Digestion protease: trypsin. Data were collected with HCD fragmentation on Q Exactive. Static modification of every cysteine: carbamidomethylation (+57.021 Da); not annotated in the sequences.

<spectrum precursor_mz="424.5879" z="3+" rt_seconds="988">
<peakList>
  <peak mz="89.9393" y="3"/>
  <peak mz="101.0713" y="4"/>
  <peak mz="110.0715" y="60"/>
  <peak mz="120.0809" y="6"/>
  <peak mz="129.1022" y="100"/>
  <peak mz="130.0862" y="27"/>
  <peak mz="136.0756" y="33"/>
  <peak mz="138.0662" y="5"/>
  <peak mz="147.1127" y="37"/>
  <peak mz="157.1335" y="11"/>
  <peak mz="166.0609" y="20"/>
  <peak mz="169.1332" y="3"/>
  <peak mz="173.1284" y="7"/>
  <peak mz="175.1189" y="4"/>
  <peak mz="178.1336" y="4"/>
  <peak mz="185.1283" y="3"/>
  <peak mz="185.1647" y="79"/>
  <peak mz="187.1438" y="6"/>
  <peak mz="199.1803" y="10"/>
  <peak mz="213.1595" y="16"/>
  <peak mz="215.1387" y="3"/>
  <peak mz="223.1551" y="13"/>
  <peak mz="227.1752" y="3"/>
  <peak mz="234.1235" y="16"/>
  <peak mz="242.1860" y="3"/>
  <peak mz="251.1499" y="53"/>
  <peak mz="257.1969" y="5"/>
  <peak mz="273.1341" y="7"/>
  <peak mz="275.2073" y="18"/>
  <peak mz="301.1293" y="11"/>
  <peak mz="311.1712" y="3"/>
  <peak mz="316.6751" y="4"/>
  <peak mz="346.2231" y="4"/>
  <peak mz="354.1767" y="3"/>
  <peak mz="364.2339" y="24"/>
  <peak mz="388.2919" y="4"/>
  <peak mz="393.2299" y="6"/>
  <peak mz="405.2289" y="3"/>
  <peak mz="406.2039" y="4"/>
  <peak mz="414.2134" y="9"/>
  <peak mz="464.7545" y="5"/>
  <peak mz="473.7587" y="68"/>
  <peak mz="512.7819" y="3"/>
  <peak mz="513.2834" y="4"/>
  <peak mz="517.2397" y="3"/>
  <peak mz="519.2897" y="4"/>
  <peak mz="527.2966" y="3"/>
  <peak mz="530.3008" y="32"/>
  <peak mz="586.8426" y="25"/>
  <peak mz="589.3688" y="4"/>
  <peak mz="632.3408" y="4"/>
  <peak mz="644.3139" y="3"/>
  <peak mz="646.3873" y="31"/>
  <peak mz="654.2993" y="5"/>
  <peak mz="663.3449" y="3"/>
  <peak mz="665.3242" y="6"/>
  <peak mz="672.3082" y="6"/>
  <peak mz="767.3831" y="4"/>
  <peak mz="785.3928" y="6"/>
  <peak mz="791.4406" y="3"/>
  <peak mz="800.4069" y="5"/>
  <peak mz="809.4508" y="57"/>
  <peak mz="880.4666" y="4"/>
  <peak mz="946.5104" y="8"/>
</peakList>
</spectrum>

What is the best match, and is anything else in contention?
{"VLLHYGGGSIKK": 0.99}

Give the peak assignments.
147.11 -> y1 | 275.21 -> y2 | 388.29 -> y3 | 589.37 -> y6 | 646.39 -> y7 | 809.45 -> y8 | 405.23 -> y8++ | 946.51 -> y9 | 473.76 -> y9++ | 530.30 -> y10++ | 586.84 -> y11++ | 213.16 -> b2 | 129.10 -> y1-H2O | 130.09 -> y1-NH3 | 257.20 -> y2-H2O | 791.44 -> y8-H2O | 464.75 -> y9-H2O++ | 185.16 -> a2 | 199.18 -> internal LL-CO | 223.16 -> internal LH-CO | 227.18 -> internal LL | 242.19 -> internal IK | 251.15 -> internal LH | 273.13 -> internal HY-CO | 301.13 -> internal HY | 364.23 -> internal LLH | 414.21 -> internal LHY | 527.30 -> internal LLHY | 110.07 -> imm(H) | 136.08 -> imm(Y)

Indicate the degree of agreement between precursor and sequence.
We calculate m/z 424.5872, so the error is +1.7 ppm.

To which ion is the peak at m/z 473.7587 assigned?
At m/z 473.7587 the ion is y9++, which denotes the last 9 residues (HYGGGSIKK), charge 2+.

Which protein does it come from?
Iron-containing alcohol dehydrogenase (Cthe_0101, A3DBL3, Acetivibrio thermocellus), residues 33 to 44.

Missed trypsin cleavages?
1 in total, after K11.